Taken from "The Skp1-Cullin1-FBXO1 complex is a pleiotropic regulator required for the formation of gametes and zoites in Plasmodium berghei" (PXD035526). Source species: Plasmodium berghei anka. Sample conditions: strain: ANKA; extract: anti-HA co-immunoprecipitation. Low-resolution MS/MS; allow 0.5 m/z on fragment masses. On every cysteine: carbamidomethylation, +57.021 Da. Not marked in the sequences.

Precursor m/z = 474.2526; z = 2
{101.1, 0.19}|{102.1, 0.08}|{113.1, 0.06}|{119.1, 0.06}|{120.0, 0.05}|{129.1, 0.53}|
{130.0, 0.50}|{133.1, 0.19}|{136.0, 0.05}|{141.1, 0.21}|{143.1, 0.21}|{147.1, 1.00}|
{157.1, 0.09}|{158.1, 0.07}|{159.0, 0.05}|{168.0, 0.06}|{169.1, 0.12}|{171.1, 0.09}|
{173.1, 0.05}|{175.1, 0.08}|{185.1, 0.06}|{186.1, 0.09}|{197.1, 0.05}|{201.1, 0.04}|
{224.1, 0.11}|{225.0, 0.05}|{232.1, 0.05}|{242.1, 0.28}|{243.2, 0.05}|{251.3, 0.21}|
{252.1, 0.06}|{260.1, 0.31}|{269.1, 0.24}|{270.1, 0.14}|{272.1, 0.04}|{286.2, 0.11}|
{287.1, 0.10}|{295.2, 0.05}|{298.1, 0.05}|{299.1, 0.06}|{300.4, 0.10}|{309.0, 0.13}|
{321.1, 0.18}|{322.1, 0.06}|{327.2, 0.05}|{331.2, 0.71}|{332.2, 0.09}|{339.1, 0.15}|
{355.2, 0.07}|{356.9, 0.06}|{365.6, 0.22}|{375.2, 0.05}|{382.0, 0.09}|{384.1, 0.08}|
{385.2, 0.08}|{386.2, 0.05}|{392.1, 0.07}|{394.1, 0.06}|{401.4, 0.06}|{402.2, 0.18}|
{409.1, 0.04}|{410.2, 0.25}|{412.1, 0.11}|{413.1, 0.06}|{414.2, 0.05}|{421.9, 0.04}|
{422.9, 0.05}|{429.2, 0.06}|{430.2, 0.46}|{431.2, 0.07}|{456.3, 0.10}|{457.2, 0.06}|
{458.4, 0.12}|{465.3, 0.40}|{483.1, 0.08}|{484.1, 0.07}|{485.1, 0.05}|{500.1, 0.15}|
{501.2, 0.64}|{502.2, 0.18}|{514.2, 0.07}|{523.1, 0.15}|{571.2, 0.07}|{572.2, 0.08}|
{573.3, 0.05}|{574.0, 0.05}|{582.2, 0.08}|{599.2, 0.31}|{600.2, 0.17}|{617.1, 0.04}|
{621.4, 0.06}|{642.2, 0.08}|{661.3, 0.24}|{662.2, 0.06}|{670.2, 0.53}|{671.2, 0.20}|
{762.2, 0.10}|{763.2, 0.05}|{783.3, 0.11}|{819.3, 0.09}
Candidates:
  QGTCAVAIK (secure, 99%)
Formula: C39H70N12O13S; Calculated monoisotopic mass: 946.4906 Da; Matched intensity: 49%; Bonds covered: 8 of 8; Measured neutral mass: 946.491 Da; Order not fixed by the main ion series: none
Peak assignments:
a1 101.1
y1 147.1
b2-H2O 168.0
b2-NH3 169.1
b2 186.1
y2-H2O 242.1
y5^2+ 251.3
y2 260.1
b3-H2O 269.1
b3 287.1
y3 331.2
y8^2+ 410.2
y4 430.2
y4 13C 431.2
prec-H2O^2+ 465.3
b5-H2O 500.1
y5 501.2
y5 13C 502.2
b6-H2O 599.2
y6 661.3
y6 13C 662.2
b7-H2O 670.2
y7 762.2
y7 13C 763.2
b8-H2O 783.3
y8 819.3